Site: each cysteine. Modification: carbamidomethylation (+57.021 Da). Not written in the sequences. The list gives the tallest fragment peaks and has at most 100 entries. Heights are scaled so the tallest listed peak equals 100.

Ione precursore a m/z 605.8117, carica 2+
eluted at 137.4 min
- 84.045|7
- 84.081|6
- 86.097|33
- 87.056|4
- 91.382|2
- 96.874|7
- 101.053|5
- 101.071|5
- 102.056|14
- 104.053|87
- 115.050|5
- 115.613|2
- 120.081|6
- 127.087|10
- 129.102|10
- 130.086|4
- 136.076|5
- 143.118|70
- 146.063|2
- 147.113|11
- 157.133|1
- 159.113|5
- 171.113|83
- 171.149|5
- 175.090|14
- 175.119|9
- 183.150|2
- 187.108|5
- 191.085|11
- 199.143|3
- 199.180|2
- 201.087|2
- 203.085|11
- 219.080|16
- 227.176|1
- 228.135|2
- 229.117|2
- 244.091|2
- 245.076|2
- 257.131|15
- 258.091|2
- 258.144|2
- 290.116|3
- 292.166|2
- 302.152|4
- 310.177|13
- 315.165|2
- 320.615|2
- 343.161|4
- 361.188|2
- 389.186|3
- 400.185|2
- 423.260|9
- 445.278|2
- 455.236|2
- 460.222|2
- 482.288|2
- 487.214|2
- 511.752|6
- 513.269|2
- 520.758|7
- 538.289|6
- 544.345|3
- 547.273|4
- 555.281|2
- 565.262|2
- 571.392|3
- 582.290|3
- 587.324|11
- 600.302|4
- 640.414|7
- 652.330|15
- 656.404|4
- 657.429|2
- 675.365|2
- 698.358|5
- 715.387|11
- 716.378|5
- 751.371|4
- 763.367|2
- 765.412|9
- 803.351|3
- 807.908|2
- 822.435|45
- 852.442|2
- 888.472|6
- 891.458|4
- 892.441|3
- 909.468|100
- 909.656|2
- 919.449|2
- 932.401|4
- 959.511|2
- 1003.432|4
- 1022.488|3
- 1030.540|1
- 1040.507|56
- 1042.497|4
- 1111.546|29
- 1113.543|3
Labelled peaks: y1 +K (147.113); y2 +Y (310.177); y3 +L (423.260); y4 +D (538.289); y5 +N (652.330); y6 +L (765.412); y7 +G (822.435); y8 +S (909.468); y8 2+ (455.236); y9 +M (1040.507); y9 2+ (520.758); y10 +A (1111.546); b2 +VA (171.113); b3 +M (302.152); b4 +S (389.186); y1-H2O (129.102); y1-NH3 (130.086); y2-H2O (292.166); y8-H2O (891.458); y8-NH3 (892.441); y9-H2O (1022.488); y9-H2O 2+ (511.752); y10-H2O 2+ (547.273); a2 (143.118); a4 (361.188); internal AM-CO (175.090); internal MS-CO (191.085); internal AM (203.085); internal MS (219.080); internal LN (228.135); internal DL (229.117); internal SGL (258.144); internal AMS (290.116); internal LND (343.161); internal GLND (400.185); immonium K-NH3 (84.081); immonium L/I (86.097); immonium N (87.056); immonium M (104.053); immonium Y (136.076)
Putative peptide: VAMSGLNDLYK - 0.99
Modified residues: none; Molecular formula: C53H87N13O17S; Monoisotopic mass: 1209.6064 Da; Bonds covered: 10 of 10; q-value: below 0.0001; Precursor neutral mass: 1209.609 Da

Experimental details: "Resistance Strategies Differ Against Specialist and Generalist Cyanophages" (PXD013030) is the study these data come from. The digesting enzyme was trypsin. Measured on Q Exactive (HCD).